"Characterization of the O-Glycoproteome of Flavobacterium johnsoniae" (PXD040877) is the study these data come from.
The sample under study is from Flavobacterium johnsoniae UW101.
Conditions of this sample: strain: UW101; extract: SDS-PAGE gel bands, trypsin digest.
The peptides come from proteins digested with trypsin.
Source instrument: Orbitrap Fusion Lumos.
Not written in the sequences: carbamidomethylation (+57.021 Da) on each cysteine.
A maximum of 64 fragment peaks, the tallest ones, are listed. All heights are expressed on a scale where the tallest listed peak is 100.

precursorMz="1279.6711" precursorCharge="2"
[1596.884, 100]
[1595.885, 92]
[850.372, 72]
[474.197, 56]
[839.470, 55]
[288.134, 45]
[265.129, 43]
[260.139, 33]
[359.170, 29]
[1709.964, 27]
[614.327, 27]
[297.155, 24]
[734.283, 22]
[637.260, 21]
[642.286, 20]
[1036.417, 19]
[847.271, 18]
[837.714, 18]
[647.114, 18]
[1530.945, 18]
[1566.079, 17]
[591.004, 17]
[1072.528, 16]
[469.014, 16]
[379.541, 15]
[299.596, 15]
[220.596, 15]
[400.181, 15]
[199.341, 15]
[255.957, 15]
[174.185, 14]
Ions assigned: a2+ = 260.139, b2+ = 288.134, PAQ internal = 297.155, b3+ = 359.170, b4+ = 474.197, y6+ = 614.327, b5+ = 637.260, b6-NH3+ = 734.283, y8+ = 839.470, b7+ = 850.372, y15+ = 1595.885, y15+ 13C = 1596.884
Call: (+26)-NFADYNVLPAQISFIPKPTGSPR - 0.40
Precursor neutral mass: 2557.328 Da